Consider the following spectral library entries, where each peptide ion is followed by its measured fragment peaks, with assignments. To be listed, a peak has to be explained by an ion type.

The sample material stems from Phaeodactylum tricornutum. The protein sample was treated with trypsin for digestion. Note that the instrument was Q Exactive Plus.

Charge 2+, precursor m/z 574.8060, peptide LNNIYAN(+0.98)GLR
(86.10,999) [L/I immonium] | (87.06,72) [N immonium]
(136.08,296) [Y immonium] | (143.12,98) [int(GL-CO)]
(158.09,50) [y1-NH3] | (171.11,64) [int(GL)]
(175.12,178) [y1] | (200.14,136) [a2]
(211.11,67) [b2-NH3] | (228.13,255) [b2]
(229.09,62) [int(NN)] | (325.15,51) [b3-NH3]
(342.18,159) [b3] | (345.22,247) [y3]
(531.29,137) [y5] | (694.35,389) [y6]
(786.37,28) [b7-H2O] | (807.43,88) [y7]
(904.45,26) [y8-NH3] | (921.48,119) [y8]
(1018.50,26) [y9-NH3] | (1035.51,30) [y9]
Match probability: 98%

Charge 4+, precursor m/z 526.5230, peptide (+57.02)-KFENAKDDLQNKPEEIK
(147.11,726) [y1] | (158.09,70) [b2-H2O++]
(186.12,332) [b1] | (199.11,125) [int(PE-CO)]
(200.14,44) [int(AK)] | (201.12,135) [int(DL-CO)]
(209.09,116) [int(PE-H2O)] | (227.10,282) [int(PE)]
(229.12,75) [int(DL)] | (242.15,75) [int(LQ)]
(243.14,102) [int(NK)] | (249.12,167) [int(FE-CO)]
(260.20,470) [y2] | (277.12,129) [int(FE)]
(308.17,184) [y5++] | (333.19,43) [b2]
(356.14,756) [int(PEE)] | (371.23,118) [y3-H2O]
(389.24,116) [y3] | (391.16,71) [int(FEN)]
(469.23,240) [int(PEEI)] | (484.75,69) [y8-NH3++]
(503.23,244) [b8++] | (518.28,84) [y4]
(559.25,102) [b4-NH3] | (559.77,90) [b9++]
(576.27,89) [b4] | (615.33,999) [y5]
(630.29,151) [b5-NH3] | (639.99,86) [y16+++]
(647.31,93) [b5] | (664.83,97) [y11++]
(743.42,87) [y6] | (764.39,45) [y13++]
(857.46,133) [y7]
Match probability: 85%
Could also be: K(+57.02)FENAKDDLQNKPEEIK (prob. 5%)